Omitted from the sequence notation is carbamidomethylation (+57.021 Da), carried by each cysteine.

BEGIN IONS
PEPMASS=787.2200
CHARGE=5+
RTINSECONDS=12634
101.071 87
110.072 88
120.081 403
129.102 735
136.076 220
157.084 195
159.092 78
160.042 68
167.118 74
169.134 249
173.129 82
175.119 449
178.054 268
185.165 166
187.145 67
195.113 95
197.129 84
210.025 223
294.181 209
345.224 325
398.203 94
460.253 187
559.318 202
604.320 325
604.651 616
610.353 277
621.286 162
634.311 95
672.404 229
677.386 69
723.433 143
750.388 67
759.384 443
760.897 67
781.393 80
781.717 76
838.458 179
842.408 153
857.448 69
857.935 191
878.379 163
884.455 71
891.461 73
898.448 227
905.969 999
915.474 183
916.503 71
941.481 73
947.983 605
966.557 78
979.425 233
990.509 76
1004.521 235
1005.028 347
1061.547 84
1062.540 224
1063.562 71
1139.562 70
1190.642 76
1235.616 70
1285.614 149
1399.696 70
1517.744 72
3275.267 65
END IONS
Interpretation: LVKGPDPSSPAFRIEDANLIPPVPDDKFQDLVDAVR at M+1 (very likely)
Modifications: none
Chemical formula: C177H280N46O55
Calculated monoisotopic mass: 3930.0527 Da
Matched intensity: 63%
Cleavages seen: 14 of 35
From protein: Thrombospondin-1 (THBS1, P07996)
Precursor neutral mass: 3931.064 Da (M+1 peak)
Order not shown by the fragments: L1-D6, P7-N18, P22-V23, P24-D26, Q29-D30, A34-V35
What each peak is:
101.07  Q immonium
120.08  F immonium
167.12  PP-CO internal
169.13  PV-CO internal
175.12  y1
185.17  a2
195.11  PP internal
197.13  PV internal
294.18  PPV internal
345.22  y3
398.20  KGPD internal
460.25  y4
559.32  y5
604.32  y16^3
604.65  y16^3 iso1
610.35  b6
621.29  PPVPDD internal
672.40  y6
750.39  y13-H2O^2
759.38  y13^2
857.45  y15^2
898.45  y8-NH3
905.97  y16^2
915.47  y8
947.98  b18^2
1004.52  b19^2
1005.03  b19^2 iso1
1062.54  y9
1190.64  y10
1517.74  y13

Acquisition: The sample originates from Homo sapiens. The sample: material: peripheral blood mononuclear cells; treatment: inflammatory stimulation; extract: cytoplasmic protein fraction; method: Q Exactive, shotgun LC-MS/MS. Digestion was done with trypsin. Fragmentation: HCD.